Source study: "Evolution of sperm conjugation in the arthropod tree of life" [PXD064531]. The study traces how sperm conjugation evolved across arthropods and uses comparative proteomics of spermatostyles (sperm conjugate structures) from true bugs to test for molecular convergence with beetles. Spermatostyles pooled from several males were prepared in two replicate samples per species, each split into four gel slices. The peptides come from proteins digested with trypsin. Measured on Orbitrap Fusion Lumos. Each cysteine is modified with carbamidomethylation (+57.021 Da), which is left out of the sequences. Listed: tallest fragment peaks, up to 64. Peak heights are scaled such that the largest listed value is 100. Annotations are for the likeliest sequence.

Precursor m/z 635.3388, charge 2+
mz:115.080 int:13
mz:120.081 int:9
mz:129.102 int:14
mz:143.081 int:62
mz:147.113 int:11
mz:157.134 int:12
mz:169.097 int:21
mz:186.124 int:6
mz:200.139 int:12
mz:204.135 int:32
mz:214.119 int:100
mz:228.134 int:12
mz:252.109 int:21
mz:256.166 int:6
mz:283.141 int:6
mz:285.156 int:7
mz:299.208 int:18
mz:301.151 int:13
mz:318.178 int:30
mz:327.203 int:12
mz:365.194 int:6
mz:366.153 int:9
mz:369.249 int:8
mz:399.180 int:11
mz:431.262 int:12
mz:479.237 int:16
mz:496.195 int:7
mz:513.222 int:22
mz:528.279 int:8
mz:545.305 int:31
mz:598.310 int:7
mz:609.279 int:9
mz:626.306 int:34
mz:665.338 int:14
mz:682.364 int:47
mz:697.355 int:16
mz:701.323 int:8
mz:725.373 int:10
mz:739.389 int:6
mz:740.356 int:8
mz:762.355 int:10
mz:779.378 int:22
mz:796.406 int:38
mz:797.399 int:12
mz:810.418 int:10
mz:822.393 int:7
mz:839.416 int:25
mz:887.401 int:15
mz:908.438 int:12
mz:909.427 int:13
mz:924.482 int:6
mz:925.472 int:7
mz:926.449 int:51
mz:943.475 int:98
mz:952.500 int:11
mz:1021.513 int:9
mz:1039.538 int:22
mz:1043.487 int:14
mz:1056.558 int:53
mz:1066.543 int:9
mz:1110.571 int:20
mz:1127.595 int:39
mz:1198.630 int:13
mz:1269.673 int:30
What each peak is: imm F = 120.081 | y1-18 = 129.102 | b2 = 143.081 | y1 = 147.113 | a3 = 186.124 | internal NI-28 = 200.139 | y2 = 204.135 | b3 = 214.119 | internal NI = 228.134 | internal NH = 252.109 | internal AAL = 256.166 | internal ING = 285.156 | a4 = 299.208 | y3-17 = 301.151 | y3 = 318.178 | b4 = 327.203 | internal HNI = 365.194 | internal NHN = 366.153 | internal FNH = 399.180 | y4 = 431.262 | internal NHNI = 479.237 | internal FNHN = 513.222 | y5-17 = 528.279 | y5 = 545.305 | y6-17 = 665.338 | y6 = 682.364 | b7 = 725.373 | y7-17 = 779.378 | y7 = 796.406 | b8-17 = 822.393 | b8 = 839.416 | y8-17 = 926.449 | y8 = 943.475 | b9 = 952.500 | y9-17 = 1039.538 | y9 = 1056.558 | b10 = 1066.543 | y10-17 = 1110.571 | y10 = 1127.595 | y11 = 1198.630 | prec = 1269.673
Leading candidate: AAALFNHNINGK
Certainty: firm
Precursor error: +0.4 ppm | Intensity explained: 79% | Bond coverage: 11 of 11 | From protein: Cytosol aminopeptidase (g.25466, A0A1B6F785) | Protein positions: 79-90 | Order not fixed by the main ion series: none